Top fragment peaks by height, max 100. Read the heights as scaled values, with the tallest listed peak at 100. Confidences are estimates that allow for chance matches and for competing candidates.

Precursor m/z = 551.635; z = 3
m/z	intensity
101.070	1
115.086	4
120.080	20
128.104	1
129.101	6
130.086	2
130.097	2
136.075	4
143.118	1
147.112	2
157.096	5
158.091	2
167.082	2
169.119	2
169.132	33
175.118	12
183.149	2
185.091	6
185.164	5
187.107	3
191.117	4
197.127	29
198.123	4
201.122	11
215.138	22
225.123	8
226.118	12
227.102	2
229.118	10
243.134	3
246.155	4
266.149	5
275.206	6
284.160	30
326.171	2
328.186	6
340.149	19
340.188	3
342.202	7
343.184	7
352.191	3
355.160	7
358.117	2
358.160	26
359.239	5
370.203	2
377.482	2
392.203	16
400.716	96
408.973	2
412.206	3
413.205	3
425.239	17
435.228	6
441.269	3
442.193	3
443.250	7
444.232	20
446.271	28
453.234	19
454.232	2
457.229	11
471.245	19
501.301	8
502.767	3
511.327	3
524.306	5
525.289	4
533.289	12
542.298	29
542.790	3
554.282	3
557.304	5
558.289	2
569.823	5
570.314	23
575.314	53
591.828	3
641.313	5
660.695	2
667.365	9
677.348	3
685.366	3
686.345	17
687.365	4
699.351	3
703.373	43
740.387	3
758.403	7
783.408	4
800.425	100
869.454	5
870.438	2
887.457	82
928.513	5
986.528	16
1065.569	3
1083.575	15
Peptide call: ELDLVPVSPQESLAR, probability 99%
Modified residues: none
Explained intensity: 85%
Source protein: Ferritin (KIW84_021039, A0A9D4Y7B2)
Observed mass: 1651.883 Da
Interpreted peaks:
mz,ion
175.118,y(1)
246.155,y(2)
359.239,y(3)
446.271,y(4)
575.314,y(5)
703.373,y(6)
352.191,y(6)++
800.425,y(7)
400.716,y(7)++
887.457,y(8)
444.232,y(8)++
986.528,y(9)
1083.575,y(10)
542.298,y(10)++
591.828,y(11)++
243.134,b(2)
358.160,b(3)
471.245,b(4)
570.314,b(5)
667.365,b(6)
158.091,y(1)-NH3
557.304,y(5)-H2O
558.289,y(5)-NH3
685.366,y(6)-H2O
686.345,y(6)-NH3
343.184,y(6)-H2O++
392.203,y(7)-NH3++
869.454,y(8)-H2O
870.438,y(8)-NH3
435.228,y(8)-H2O++
1065.569,y(10)-H2O
533.289,y(10)-H2O++
225.123,b(2)-H2O
340.149,b(3)-H2O
453.234,b(4)-H2O
215.138,a(2)
443.250,a(4)
157.096,internal SP-CO
167.082,internal SP-H2O
169.132,internal VP-CO
185.091,internal SP
187.107,internal VS
197.127,internal VP
198.123,internal PQ-CO
201.122,internal SL
226.118,internal PQ
229.118,internal LD
266.149,internal PVS-H2O
284.160,internal PVS
328.186,internal DLV
342.202,internal LDL
355.160,internal PQE
425.239,internal DLVP
441.269,internal LDLV
442.193,internal SPQE
101.070,imm. Q

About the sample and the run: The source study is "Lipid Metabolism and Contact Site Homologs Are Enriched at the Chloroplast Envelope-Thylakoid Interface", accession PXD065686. Source species: Lathyrus oleraceus. Sample details: material: chloroplast membrane fraction; extract: sucrose gradient membrane fraction, in-gel tryptic digest. The digestion used trypsin. Acquired on Orbitrap Eclipse.